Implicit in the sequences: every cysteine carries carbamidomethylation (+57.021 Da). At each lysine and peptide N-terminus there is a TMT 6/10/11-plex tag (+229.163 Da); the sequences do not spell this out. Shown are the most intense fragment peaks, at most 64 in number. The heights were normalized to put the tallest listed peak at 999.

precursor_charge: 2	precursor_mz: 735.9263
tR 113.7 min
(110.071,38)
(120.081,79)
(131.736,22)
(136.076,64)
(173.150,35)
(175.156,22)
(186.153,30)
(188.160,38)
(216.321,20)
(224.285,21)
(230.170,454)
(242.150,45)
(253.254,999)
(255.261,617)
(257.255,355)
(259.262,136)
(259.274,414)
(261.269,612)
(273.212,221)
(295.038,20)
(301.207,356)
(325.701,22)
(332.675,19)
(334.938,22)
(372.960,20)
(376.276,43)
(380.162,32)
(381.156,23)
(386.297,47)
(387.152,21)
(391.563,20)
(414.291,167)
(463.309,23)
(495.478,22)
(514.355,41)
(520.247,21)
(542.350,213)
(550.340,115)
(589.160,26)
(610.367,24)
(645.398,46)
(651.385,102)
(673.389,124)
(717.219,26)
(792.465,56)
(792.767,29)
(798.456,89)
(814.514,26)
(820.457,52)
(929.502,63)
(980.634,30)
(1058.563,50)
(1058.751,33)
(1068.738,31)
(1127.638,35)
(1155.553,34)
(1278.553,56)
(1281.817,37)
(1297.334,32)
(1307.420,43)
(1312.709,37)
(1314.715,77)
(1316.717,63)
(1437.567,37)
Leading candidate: AIQMFTSSK
Certainty: secure
Mods: only the fixed ones; Formula: C60[13C]8H113N13[15N]2O18S; Matched intensity: 35%; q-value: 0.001; Protein match: VWFA domain-containing protein (MGAL_10B085500, A0A8B6GSG4); Protein's organism: Mytilus galloprovincialis; Order not fixed by the main ion series: none
What each peak is: y1 = 376.28; y2 = 463.31; y3 = 550.34; y4 = 651.39; y5 = 798.46; y6 = 929.50; b1 = 301.21; b2 = 414.29; b3 = 542.35; b4 = 673.39; b5 = 820.46; a1 = 273.21; a2 = 386.30; a3 = 514.36; a4 = 645.40; a5 = 792.47; int(MFT) = 380.16; Imm-F = 120.08; intact tag = 230.17

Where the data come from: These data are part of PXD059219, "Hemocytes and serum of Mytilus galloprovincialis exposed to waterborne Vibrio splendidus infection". Organism of origin: Mytilus galloprovincialis. Mediterranean mussels were challenged with waterborne Vibrio splendidus for 24 hours and hemolymph proteomes were compared with unchallenged controls. Hemocytes and serum were analysed separately, each as a TMT 10-plex of 5 control and 5 infected pools, fractionated into 8 high-pH fractions. Sample details: run type: fraction series; material: hemocytes; tmt mix: 5 control and 5 Vibrio splendidus infected pools; fraction: high pH fraction 8. Digestion protease: trypsin. MS/MS acquired on LTQ Orbitrap Elite.